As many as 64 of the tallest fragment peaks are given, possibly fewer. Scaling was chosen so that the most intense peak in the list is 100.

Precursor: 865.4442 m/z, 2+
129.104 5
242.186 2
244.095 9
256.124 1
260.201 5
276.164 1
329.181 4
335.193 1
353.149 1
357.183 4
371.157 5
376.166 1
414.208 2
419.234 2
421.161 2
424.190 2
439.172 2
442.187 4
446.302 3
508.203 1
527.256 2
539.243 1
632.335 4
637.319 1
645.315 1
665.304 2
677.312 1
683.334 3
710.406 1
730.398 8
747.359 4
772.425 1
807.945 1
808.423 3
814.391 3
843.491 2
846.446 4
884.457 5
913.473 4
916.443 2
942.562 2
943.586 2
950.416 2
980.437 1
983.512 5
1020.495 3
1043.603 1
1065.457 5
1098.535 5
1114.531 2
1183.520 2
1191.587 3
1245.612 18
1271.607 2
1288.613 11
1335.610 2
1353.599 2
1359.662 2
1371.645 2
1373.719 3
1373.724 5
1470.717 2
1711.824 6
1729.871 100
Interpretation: DAGLKFDVC(pam)YTSVLK
Chance of being right: 0.99
Modifications: propionamide on C9; Formula: C78H124N18O24S; Calculated monoisotopic mass: 1728.8757 Da; Explained intensity: 30%; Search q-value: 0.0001; Protein's organism: Dicentrarchus labrax; Neutral mass: 1728.874 Da
Matched peaks: 129.104 (y1-H2O), 244.095 (b3), 260.201 (y2), 357.183 (b4), 421.161 (internal-C(pam)YT-H2O), 439.172 (internal-C(pam)YT), 446.302 (y4), 632.335 (b6), 677.312 (b12-H2O++), 710.406 (y6), 747.359 (b7), 772.425 (y13++), 807.945 (y14++), 846.446 (b8), 884.457 (y7), 983.512 (y8), 1020.495 (b9), 1098.535 (y9), 1245.612 (y10), 1353.599 (b12-H2O), 1371.645 (b12), 1373.719 (y11), 1470.717 (b13)

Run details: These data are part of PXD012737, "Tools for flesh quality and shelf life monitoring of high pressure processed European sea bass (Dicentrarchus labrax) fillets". The material is from Dicentrarchus labrax. The sample: run type: pooled QC. Proteolytic enzyme: trypsin. What were the spectra measured on? TripleTOF 5600.